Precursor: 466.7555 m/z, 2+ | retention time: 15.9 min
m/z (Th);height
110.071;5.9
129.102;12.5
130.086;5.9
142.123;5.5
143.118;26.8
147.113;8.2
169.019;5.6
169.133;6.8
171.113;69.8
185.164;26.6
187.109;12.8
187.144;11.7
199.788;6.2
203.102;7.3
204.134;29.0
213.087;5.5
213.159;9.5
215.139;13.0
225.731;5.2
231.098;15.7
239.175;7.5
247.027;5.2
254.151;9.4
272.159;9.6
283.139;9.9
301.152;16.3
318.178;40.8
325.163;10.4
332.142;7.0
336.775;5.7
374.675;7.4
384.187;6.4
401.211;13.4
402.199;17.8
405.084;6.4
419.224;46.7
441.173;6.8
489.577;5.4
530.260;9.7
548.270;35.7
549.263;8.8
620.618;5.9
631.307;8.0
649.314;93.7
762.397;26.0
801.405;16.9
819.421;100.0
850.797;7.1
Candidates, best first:
#1 IGLTETNGK - 99%
PTMs: none
Explained intensity: 82%
Bonds covered: 8 of 8
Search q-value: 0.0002
Taxon: Salmo salar
Measured neutral mass: 931.496 Da
Order not fixed by the main ion series: none
Peak labels: y1-H2O = 129.102, y1-NH3 = 130.086, a2 = 143.118, y1 = 147.113, b2 = 171.113, y2-NH3 = 187.109, int. LT-CO = 187.144, int. TE-CO = 203.102, y2 = 204.134, int. TE-H2O = 213.087, int. LT = 215.139, int. TE = 231.098, int. GLT-H2O = 254.151, int. GLT = 272.159, y3-NH3 = 301.152, y3 = 318.178, y6^2 = 325.163, int. TET = 332.142, y4-H2O = 401.211, y4-NH3 = 402.199, y4 = 419.224, y5-H2O = 530.260, y5 = 548.270, y6-H2O = 631.307, y6 = 649.314, y7 = 762.397, y8-H2O = 801.405, y8 = 819.421

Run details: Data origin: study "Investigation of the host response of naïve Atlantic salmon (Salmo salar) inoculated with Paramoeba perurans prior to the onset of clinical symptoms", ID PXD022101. Organism: Salmo salar. Sample details: material: blood serum. Digestion enzyme: trypsin. Spectra were recorded on Q Exactive using HCD fragmentation.